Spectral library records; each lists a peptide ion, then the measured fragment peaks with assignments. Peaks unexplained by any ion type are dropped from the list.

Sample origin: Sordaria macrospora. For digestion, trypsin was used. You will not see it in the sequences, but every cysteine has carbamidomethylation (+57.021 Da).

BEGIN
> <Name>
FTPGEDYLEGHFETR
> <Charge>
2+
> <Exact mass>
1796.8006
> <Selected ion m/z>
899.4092
155.081; 6 internal PG
175.119; 5 y1
221.128; 14 a2
249.123; 6 b2
276.166; 16 y2
284.124; 13 internal PGE
399.151; 25 internal PGED
405.210; 5 y3
552.278; 12 y4
562.213; 7 internal PGEDY
675.297; 5 internal PGEDYL
689.336; 10 y5
698.312; 3 y11^2
726.822; 6 y12^2
746.358; 40 y6
766.343; 10 y13-18^2
775.350; 100 y13^2
825.873; 5 y14^2
857.386; 3 y7-18
875.400; 40 y7
890.403; 3 parent-18^2
988.485; 33 y8
1151.548; 33 y9
1266.574; 21 y10
1395.615; 6 y11
1452.637; 16 y12
1549.687; 31 y13
END
Est. probability: 0.99

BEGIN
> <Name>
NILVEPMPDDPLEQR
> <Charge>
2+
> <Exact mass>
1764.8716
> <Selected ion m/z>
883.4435
175.119; 2 y1
185.165; 4 internal LV-28
200.139; 29 a2
201.106; 2 internal PM-28
213.159; 8 internal LV
227.175; 1 internal IL
228.134; 36 b2
229.100; 1 internal PM
303.178; 7 y2
313.224; 4 a3
323.209; 2 b3-18
324.193; 2 b3-17
328.114; 2 internal PDD
341.218; 45 b3
342.203; 4 internal LVE
412.290; 1 a4
440.285; 11 b4
485.236; 7 y8^2
556.206; 2 internal PMPDD
569.328; 4 b5
599.281; 3 y10^2
625.334; 1 y5-17
642.356; 63 y5
757.382; 13 y6
969.463; 25 y8
1100.507; 4 y9
1180.531; 2 y10-17
1197.553; 100 y10
1308.593; 17 y11-18
1309.569; 1 y11-17
1326.594; 22 y11
1425.665; 20 y12
1538.750; 6 y13
END
Est. probability: 0.99

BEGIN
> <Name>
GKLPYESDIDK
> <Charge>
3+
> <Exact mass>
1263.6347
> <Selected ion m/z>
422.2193
129.102; 31 y1-18
130.086; 10 y1-17
136.076; 100 immonium Y
147.113; 21 y1
186.124; 14 b2
201.124; 6 internal DI-28
203.067; 6 internal SD
211.144; 4 internal LP
229.118; 5 internal DI
233.128; 12 internal PY-28
244.129; 6 y2-18
261.124; 8 internal PY
262.140; 41 y2
281.197; 30 b3-18
299.208; 17 b3
368.266; 8 a4
375.224; 28 y3
390.165; 6 internal PYE
396.260; 38 b4
431.175; 5 internal SDID
490.252; 18 y4
531.327; 7 a5
541.318; 7 b5-18
542.297; 4 b5-17
559.328; 16 b5
577.283; 56 y5
688.313; 25 y6-18
706.327; 26 y6
869.386; 5 y7
END
Est. probability: 0.99

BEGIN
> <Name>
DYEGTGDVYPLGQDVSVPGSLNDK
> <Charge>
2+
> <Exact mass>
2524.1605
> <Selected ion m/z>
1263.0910
251.103; 3 a2
279.097; 3 b2
331.124; 2 internal GTGD
376.182; 5 y3
396.223; 2 internal PLGQ
408.138; 1 b3
489.264; 1 y4
511.252; 5 internal PLGQD
576.299; 2 y5
584.268; 9 internal PGSLND
610.322; 4 internal PLGQDV
633.319; 2 y6
712.370; 4 y7-18
713.355; 5 y7-17
720.249; 4 b7-18
730.374; 100 y7
738.253; 4 b7
819.316; 8 b8-18
829.442; 6 y8
837.325; 7 b8
916.476; 11 y9
982.379; 5 b9-18
1000.384; 4 b9
1015.549; 3 y10
1130.575; 6 y11
1315.649; 9 y13
1508.753; 2 y15-17
1525.782; 35 y15
1688.858; 4 y16
END
Est. probability: 0.99